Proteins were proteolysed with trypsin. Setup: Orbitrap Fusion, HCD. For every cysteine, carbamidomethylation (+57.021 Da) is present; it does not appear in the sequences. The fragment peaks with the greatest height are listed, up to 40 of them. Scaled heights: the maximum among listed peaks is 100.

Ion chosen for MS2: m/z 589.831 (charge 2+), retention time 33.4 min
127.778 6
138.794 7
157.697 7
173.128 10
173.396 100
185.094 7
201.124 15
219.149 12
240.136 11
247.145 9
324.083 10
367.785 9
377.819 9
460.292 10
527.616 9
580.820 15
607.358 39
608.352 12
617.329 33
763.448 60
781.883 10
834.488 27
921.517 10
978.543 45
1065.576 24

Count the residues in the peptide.
12 residues.

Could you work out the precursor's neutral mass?
The calculation (m/z − 1.00728) × 2 returns 1177.647 Da.

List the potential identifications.
#1 LSGSAGVFTAIR (0.99)

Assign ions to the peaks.
763.448,y7
978.543,y10
607.358,y5
834.488,y8
1065.576,y11
580.820,prec-H2O^2
201.124,b2
219.149,internal VF-CO
240.136,b3-H2O
460.292,y4
173.128,a2
921.517,y9
247.145,internal VF

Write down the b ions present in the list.
b2.

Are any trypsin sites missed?
No.

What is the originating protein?
Inositol-1-monophosphatase (suhB3, A0A0D8FS16), residues 113 to 124.

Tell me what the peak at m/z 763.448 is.
The ion at m/z 763.448 is y7, corresponding to the last 7 residues (GVFTAIR), charge 1+.